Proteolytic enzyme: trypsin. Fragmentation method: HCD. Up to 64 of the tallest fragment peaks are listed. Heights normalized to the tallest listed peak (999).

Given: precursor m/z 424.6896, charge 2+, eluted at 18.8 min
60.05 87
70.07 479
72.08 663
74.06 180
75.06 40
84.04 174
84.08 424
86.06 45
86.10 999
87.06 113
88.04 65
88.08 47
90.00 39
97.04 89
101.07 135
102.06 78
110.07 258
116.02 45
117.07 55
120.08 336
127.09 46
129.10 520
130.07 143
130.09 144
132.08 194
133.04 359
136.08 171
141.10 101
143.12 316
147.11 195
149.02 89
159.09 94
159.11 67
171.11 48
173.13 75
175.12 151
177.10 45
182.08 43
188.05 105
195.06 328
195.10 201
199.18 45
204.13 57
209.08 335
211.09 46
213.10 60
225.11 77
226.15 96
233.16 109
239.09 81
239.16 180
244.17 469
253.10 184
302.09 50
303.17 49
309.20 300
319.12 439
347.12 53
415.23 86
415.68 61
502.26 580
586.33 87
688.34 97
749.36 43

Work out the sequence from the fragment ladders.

Precursor at m/z 424.6896 and 2+, hence neutral mass 847.365 Da.

y series, C-terminal residue first, counted from water plus a proton (19.018):
y1 147.11: +128.09 = K
y2 244.17: +97.06 = P
y4 415.23: +171.06 = a gap (could be G + N, in either order)
y5 502.26: +87.03 = S
y6 688.34: +186.08 = W
MH+ exceeds the last y ion by 160.03, corresponding to C(+57.02)

These steps get as far as C(cam)WS<171.06>PK, leaving the gaps open.

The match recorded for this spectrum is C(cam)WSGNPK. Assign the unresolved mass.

GN weighs 171.064, for the gap of 171.06.
Calculated mass 847.365 Da; observed 847.365 Da.

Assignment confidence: 98%
What each peak is: 147.11 is y1+, 244.17 is y2+, 415.23 is y4+, 502.26 is y5+, 688.34 is y6+, 347.12 is b2+, 129.10 is y1-H2O+, 130.09 is y1-NH3+, 226.15 is y2-H2O+, 133.04 is a1+, 319.12 is a2+, 415.68 is parent-H2O++, 60.05 is immonium S, 70.07 is immonium P, 84.08 is immonium K-NH3, 87.06 is immonium N, 159.09 is immonium W